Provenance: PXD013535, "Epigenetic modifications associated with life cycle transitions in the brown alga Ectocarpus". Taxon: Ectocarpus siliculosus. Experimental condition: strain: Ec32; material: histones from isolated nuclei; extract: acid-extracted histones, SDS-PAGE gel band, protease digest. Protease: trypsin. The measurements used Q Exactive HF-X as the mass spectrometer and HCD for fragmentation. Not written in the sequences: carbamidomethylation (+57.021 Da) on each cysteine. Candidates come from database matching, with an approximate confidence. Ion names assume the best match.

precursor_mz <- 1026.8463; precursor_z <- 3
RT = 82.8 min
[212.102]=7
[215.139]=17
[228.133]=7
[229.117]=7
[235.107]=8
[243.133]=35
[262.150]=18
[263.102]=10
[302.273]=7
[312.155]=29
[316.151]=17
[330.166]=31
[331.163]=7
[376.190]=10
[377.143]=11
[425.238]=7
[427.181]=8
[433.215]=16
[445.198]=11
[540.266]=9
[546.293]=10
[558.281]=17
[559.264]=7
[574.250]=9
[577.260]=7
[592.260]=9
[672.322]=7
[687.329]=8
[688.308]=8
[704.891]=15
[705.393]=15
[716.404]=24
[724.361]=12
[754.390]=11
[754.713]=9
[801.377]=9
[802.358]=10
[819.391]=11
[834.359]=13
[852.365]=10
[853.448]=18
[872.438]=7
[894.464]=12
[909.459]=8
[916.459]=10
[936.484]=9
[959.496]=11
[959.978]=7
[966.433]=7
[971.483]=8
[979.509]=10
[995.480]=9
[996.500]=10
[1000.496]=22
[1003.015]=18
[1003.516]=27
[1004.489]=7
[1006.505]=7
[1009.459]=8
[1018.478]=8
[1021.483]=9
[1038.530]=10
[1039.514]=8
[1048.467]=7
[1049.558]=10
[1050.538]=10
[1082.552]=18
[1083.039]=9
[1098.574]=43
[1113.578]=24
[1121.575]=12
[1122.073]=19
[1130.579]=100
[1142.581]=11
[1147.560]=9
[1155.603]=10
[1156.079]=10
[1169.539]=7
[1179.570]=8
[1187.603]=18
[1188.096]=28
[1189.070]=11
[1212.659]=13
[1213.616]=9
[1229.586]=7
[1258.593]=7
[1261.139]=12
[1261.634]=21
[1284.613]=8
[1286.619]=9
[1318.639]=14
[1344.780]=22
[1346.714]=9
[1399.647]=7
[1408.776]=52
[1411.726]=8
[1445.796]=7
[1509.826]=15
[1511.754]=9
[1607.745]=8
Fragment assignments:
262.15	y2 +SR
376.19	y3 +N
433.22	y4 +G
546.29	y5 +L
716.40	y7 +GL
853.45	y8 +H
1000.50	y9 +M[Oxidation]
1113.58	y10 +I
1212.66	y11 +V
1408.78	y13 +PV
704.89	y13^2
1509.83	y14 +T
959.50	y18^2
1003.02	y19^2 +S
1038.53	y20^2 +A
1130.58	y22^2 +PS
1187.60	y23^2 +N
1261.14	y24^2 +F
1318.64	y25^2 +D
243.13	b2 +LE
330.17	b3 +S
558.28	b5 +ID
819.39	b7 +FN
916.46	b8 +P
1344.78	y13-CH4SO
1098.57	y22-CH4SO^2
1121.58	y22-H2O^2
1122.07	y22-NH3^2
1155.60	y23-CH4SO^2
312.16	b3-H2O
425.24	b4-H2O
540.27	b5-H2O
687.33	b6-H2O
801.38	b7-H2O
802.36	b7-NH3
1258.59	b24-NH3^2
215.14	a2
212.10	internal NP
229.12	internal ID
235.11	internal SF
263.10	internal DF
316.15	internal SID
377.14	internal DFN
705.39	y13^2+i
1003.52	y19^2+i
1188.10	y23^2+i
1261.63	y24^2+i
ID: LESIDFNPSASSSSFTPVVIM[Oxidation]HGLLGNSR
Posterior probability: 0.99
PTMs: oxidation on M21; Elemental formula: C134H212N36O45S; Calculated mass: 3077.5128 Da; Precursor mass error: +1.4 ppm; Explained intensity: 65%; Backbone bonds with an ion: 21 of 28; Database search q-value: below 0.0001; Observed mass: 3077.517 Da; Stretches of unproven order: L1-E2, S12-F15, P17-V18, G23-L24, S28-R29